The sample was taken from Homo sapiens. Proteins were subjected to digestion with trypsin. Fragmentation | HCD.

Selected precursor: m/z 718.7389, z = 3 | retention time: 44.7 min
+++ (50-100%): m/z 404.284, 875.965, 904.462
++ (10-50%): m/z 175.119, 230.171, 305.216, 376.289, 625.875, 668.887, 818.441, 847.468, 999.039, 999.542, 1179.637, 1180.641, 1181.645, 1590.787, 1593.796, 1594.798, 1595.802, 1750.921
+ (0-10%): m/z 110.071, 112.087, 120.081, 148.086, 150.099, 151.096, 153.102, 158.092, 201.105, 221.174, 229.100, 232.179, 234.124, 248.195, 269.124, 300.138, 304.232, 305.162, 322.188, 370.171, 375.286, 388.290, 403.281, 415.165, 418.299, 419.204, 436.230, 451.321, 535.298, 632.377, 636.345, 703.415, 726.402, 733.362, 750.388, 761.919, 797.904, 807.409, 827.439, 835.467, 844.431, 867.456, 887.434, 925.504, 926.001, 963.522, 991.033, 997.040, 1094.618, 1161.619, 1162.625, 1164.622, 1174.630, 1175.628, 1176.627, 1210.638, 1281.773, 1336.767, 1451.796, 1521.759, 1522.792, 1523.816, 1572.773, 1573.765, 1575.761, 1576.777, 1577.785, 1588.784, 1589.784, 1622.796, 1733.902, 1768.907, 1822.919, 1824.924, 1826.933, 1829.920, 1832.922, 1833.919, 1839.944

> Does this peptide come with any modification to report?
Yes. Modification(s): a TMTpro tag on the N-terminus and a TMTpro tag on K6.

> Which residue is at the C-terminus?
Arginine, symbol R.

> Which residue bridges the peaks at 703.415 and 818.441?
The step is 115.026; aspartate (D) has residue mass 115.027 and matches it.

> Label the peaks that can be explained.
m/z 175.119: y1
m/z 322.188: y2
m/z 436.230: y3
m/z 535.298: y4
m/z 636.345: y5
m/z 750.388: y6
m/z 807.409: y7
m/z 904.462: y8
m/z 1336.767: y9
m/z 668.887: y9^2
m/z 1451.796: y10
m/z 726.402: y10^2
m/z 761.919: y11^2
m/z 827.439: y12^2
m/z 1750.921: y13
m/z 875.965: y13^2
m/z 404.284: b1
m/z 632.377: b3
m/z 703.415: b4
m/z 818.441: b5
m/z 625.875: b6^2
m/z 158.092: y1-17
m/z 305.162: y2-17
m/z 419.204: y3-17
m/z 733.362: y6-17
m/z 887.434: y8-17
m/z 1733.902: y13-17
m/z 867.456: y13-17^2
m/z 376.289: a1
m/z 201.105: int(PM-28)
m/z 229.100: int(PM)
m/z 269.124: int(PGN)
m/z 300.138: int(PMA)
m/z 370.171: int(PGNT)
m/z 415.165: int(PMAD)
m/z 847.468: int(PMADK[TMTpro])
m/z 112.087: R-17 immonium
m/z 120.081: F immonium
m/z 305.216: cleaved tag

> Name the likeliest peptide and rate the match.
[TMTpro]-VPMADK[TMTpro]PGNTVNFR 0.99

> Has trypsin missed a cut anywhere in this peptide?
No, none.

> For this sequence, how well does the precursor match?
Calc. m/z 718.7377, error +1.7 ppm.

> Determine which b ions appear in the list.
b1, b3, b4, b5 and b6.

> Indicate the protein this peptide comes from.
Eukaryotic translation initiation factor 4 gamma 3 (EIF4G3, O43432), residues 821 to 834.